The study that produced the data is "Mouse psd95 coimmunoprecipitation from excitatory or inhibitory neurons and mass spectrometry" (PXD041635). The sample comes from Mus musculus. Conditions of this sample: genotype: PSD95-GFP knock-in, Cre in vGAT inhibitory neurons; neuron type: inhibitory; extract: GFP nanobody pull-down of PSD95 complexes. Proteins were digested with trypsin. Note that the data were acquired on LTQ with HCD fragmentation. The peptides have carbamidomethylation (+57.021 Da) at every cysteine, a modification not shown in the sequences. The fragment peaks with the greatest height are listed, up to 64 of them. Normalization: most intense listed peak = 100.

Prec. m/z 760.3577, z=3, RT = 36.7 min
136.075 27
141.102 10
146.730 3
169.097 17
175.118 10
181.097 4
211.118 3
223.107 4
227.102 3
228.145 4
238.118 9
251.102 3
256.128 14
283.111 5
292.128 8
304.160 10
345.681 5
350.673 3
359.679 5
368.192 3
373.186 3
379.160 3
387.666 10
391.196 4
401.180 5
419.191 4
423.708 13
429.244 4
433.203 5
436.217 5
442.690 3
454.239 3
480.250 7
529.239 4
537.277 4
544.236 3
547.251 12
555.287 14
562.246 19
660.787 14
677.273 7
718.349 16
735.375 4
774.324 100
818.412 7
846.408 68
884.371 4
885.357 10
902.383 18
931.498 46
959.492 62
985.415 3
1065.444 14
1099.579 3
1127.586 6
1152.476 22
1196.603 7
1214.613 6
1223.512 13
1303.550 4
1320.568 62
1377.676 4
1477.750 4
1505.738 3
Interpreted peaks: 774.324 (y6), 846.408 (b7), 1320.568 (y11), 959.492 (b8), 931.498 (a8), 136.075 (imm. Y), 1152.476 (y9), 562.246 (y4), 902.383 (y7), 169.097 (int. PA), 718.349 (b6), 660.787 (y11 2+), 256.128 (int. PAS), 555.287 (b5), 1065.444 (y8), 423.708 (b7 2+), 1223.512 (y10), 547.251 (int. PASYQ), 885.357 (y7-NH3), 175.118 (y1), 387.666 (y6 2+), 304.160 (y2), 141.102 (int. PA-CO), 238.118 (int. PAS-H2O), 292.128 (int. YQ), 818.412 (a7), 677.273 (y5), 480.250 (b8 2+), 1196.603 (b11-H2O), 1127.586 (b10), 1214.613 (b11), 359.679 (b6 2+), 433.203 (y3), 419.191 (int. PASY), 1377.676 (b12), 223.107 (int. SY-CO), 228.145 (b2), 537.277 (b5-H2O), 884.371 (y7-H2O), 1303.550 (y11-NH3), 442.690 (y7-H2O 2+), 454.239 (b4), 227.102 (int. PE), 544.236 (y4-H2O), 251.102 (int. SY), 211.118 (b2-NH3), 1505.738 (b13), 379.160 (int. SYQ), 350.673 (b6-H2O 2+)
Peptide candidates:
  ARPETYQIPASYQPDEEER (99%)
Modifications: none
Error: +0.5 ppm
Intensity explained: 93%
Cleavages seen: 16 of 18
Organism: Mus musculus
Observed mass: 2278.051 Da
Order not fixed by the main ion series: A1-R2, P3-E4